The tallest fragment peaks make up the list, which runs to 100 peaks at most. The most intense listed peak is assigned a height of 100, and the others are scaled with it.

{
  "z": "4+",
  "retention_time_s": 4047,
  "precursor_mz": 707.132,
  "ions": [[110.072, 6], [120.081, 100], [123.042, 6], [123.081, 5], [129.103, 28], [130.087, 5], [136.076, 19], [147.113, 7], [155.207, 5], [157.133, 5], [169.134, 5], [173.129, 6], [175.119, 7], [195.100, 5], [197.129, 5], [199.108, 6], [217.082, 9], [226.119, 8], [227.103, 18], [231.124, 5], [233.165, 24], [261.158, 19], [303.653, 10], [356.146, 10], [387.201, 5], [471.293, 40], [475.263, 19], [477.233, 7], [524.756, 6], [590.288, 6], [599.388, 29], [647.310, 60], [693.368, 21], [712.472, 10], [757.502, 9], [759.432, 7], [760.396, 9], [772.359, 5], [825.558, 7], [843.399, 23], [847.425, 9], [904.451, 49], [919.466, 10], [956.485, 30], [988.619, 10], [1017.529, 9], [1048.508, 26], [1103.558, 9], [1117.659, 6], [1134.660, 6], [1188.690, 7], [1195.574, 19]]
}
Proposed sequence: KHIQDAPEEFISELAEYLIKPLNK
Probability: 0.99
Modifications: none; Order taken from the database: K1-A6, P7-E8, S12-L14, P21-L22
Assignments: 147.113 y(1) | 261.158 y(2) | 471.293 y(4) | 599.388 y(5) | 712.472 y(6) | 825.558 y(7) | 988.619 y(8) | 1117.659 y(9) | 1188.690 y(10) | 759.432 y(13)(2+) | 693.368 b(6) | 919.466 b(8) | 1048.508 b(9) | 524.756 b(9)(2+) | 1195.574 b(10) | 129.103 y(1)-H2O | 130.087 y(1)-NH3 | 387.201 b(7)-NH3(2+) | 199.108 int(PE-CO) | 217.082 int(SE) | 227.103 int(PE) | 356.146 int(PEE) | 477.233 int(EFIS) | 110.072 immonium H | 120.081 immonium F | 136.076 immonium Y
Probable second peptide in the scan: DPQVNAFAIFIGSLGDQATR, charge 3, m/z 707.36; its peaks: 175.119 y(1) | 475.263 y(4) | 590.288 y(5) | 647.310 y(6) | 760.396 y(7) | 772.359 b(7) | 843.399 b(8) | 847.425 y(8) | 904.451 y(9) | 956.485 b(9) | 1017.529 y(10) | 1103.558 b(10)

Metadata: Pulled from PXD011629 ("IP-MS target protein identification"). Proteins were digested with trypsin. Fragmented using HCD.